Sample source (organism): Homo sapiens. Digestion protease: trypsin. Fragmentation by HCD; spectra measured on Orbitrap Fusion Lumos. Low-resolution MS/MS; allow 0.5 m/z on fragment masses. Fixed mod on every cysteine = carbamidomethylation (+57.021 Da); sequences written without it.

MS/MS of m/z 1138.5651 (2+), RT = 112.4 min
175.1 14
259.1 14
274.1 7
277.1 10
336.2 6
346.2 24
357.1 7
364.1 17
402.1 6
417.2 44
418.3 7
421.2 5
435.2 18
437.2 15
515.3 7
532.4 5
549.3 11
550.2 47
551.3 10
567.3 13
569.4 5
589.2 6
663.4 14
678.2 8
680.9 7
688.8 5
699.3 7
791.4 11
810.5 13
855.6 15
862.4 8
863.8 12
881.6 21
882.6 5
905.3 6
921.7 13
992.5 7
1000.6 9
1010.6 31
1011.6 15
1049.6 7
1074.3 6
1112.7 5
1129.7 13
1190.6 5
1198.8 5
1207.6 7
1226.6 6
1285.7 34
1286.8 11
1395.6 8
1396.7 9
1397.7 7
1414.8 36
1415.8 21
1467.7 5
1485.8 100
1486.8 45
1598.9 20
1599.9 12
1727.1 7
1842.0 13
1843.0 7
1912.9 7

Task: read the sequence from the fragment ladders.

The precursor appears at m/z 1138.5651 with charge 2+; its neutral mass is 2275.116 Da.

y-ion series, C-terminus onward, starting at 19.018 (water plus a proton):
y1 175.1: +156.1 = R
y3 437.2: +262.1 = maybe D + F, or D + M(+15.99), or M + M, or V + Y; order not shown
y5 663.4: +226.2 = maybe E + P, or L/I + L/I; order not shown
y6 810.5: +147.1 = F
y7 881.6: +71.1 = A
y8 1010.6: +129.0 = E
y10 1285.7: +275.1 = maybe C(+57.02) + D, or F + K/Q, or K/Q + M(+15.99); order not shown
y11 1414.8: +129.1 = E
y12 1485.8: +71.0 = A
y13 1598.9: +113.1 = L/I
y14 1727.1: +128.2 = K/Q
y15 1842.0: +114.9 = D
y16 1912.9: +70.9 = A
Between the last y ion and the whole peptide (MH+): 363.2 = residues left unassigned

Take a proton (1.007) as the start and read the b series from the N-terminus:
b2 277.1: +276.1 = maybe E + F, or E + M(+15.99), or L/I + Y; order not shown
b3 364.1: +87.0 = S
b4 435.2: +71.1 = A
b5 550.2: +115.0 = D
b6 678.2: +128.0 = K/Q
b7 791.4: +113.2 = L/I
b8 862.4: +71.0 = A
b ion 1395.6: +533.2 = residues left unassigned

Reading, N- to C-terminus: (276.1 Da)SAD(K/Q)LAE(275.1 Da)EAF(226.2 Da)(262.1 Da)R (unresolved stretches are given as masses). L stands for leucine or isoleucine, which have the same mass.

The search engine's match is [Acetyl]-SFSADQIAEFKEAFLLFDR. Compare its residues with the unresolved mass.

The gap of 276.1 is [Acetyl]-SF, calculated 276.111.
The gap of 275.1 is FK, calculated 275.163.
The gap of 226.2 is LL, calculated 226.168.
The gap of 262.1 is FD, calculated 262.095.
The peptide's calculated mass is 2275.116 Da.

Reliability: 0.99
Labelled peaks:
* 175.1 = y1
* 259.1 = b2-H2O
* 277.1 = b2
* 336.2 = a3
* 346.2 = b3-H2O
* 364.1 = b3
* 417.2 = b4-H2O
* 418.3 = b4-H2O+i
* 435.2 = b4
* 437.2 = y3
* 550.2 = b5
* 551.3 = b5+i
* 663.4 = y5
* 678.2 = b6
* 791.4 = b7
* 810.5 = y6
* 862.4 = b8
* 863.8 = y14^2 or b15^2
* 881.6 = y7
* 882.6 = y7+i
* 921.7 = y15^2
* 992.5 = y8-H2O
* 1000.6 = y17^2
* 1010.6 = y8
* 1011.6 = y8+i
* 1074.3 = y18^2
* 1129.7 = precursor-H2O^2
* 1285.7 = y10
* 1286.8 = y10+i
* 1395.6 = b12
* 1396.7 = y11-H2O
* 1414.8 = y11
* 1415.8 = y11+i
* 1467.7 = y12-H2O
* 1485.8 = y12
* 1486.8 = y12+i
* 1598.9 = y13
* 1599.9 = y13+i
* 1727.1 = y14
* 1842.0 = y15
* 1843.0 = y15+i
* 1912.9 = y16